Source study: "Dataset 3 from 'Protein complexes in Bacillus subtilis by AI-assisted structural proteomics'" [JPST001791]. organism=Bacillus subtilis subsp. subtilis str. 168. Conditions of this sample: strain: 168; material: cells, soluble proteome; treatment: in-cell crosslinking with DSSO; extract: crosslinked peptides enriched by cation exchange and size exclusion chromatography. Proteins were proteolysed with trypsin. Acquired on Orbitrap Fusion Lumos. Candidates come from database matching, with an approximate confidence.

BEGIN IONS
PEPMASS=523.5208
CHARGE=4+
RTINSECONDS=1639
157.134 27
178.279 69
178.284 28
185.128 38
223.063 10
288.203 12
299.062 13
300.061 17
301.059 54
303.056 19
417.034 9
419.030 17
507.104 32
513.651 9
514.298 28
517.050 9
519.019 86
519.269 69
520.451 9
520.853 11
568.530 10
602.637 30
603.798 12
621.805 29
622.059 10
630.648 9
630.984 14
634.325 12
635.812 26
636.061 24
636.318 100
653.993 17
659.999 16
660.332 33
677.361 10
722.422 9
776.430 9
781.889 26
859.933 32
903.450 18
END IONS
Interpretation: LATSGVSAHPQHEVYPEIR
Certainty: secure
Mods: none
Formula: C92H143N27O29
Theoretical neutral mass: 2090.0545 Da
Error: -0.2 ppm
Explained intensity: 54%
Cleavages seen: 10 of 18
From protein: Transcriptional regulatory protein DegU (degU, P13800)
Measured neutral mass: 2090.054 Da
Order taken from the database: G5-V6, S7-H9, P10-E13, P16-E17, I18-R19
Annotation: 636.318 [y17+++]; 519.019 [p-H2O++++]; 519.269 [p-NH3++++]; 185.128 [b2]; 660.332 [y5-NH3]; 859.933 [y15++]; 602.637 [y16+++]; 514.298 [y4]; 157.134 [a2]; 781.889 [y13++]; 903.450 [y16++]; 659.999 [y18+++]; 288.203 [y2]; 634.325 [y10++]; 677.361 [y5]; 776.430 [y6]